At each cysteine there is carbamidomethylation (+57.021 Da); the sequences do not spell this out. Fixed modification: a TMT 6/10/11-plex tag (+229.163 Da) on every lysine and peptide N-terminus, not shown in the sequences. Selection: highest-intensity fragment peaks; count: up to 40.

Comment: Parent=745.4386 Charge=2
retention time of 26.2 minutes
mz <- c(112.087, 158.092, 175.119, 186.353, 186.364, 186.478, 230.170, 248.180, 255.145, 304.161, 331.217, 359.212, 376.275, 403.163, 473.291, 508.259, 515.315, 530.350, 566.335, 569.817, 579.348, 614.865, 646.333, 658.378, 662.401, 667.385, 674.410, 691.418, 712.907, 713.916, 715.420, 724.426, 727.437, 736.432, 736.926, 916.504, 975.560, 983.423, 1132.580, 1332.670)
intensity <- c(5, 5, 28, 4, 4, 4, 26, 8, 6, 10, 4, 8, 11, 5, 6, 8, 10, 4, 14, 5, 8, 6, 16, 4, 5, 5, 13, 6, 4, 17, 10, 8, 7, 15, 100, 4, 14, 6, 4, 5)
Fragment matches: {"y1": 175.119, "y9": 975.560, "y10²⁺": 566.335, "b1": 359.212, "b2": 515.315, "b8²⁺": 579.348, "b9²⁺": 614.865, "b10²⁺": 658.378, "y1-NH3": 158.092, "a1": 331.217, "precursor-H2O²⁺": 736.432, "precursor-NH3²⁺": 736.926, "Imm-R-NH3": 112.087, "cleaved tag": 230.170}
Proposed peptide: ERPVYALVASR (confidence 98%)
Mods: only the fixed ones
Formula: C64[13C]4H113N18[15N]O18
Calculated mass: 1488.8616 Da
Precursor error: +0.7 ppm
Cleavages seen: 5 of 10
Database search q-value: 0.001
From protein: Ribonuclease 3 (rnc, A0ABX6NE23)
Residues: 180-190
Protein's organism: Oceanidesulfovibrio marinus
Observed mass: 1488.863 Da

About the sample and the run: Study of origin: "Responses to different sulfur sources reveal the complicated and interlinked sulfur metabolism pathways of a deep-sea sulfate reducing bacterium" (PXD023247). Taxonomy: Oceanidesulfovibrio marinus. The sample: run type: fraction series; strain: CS1; material: cells. Proteolytic enzyme: trypsin. Fragmentation was carried out by HCD, with Q Exactive Plus as the instrument.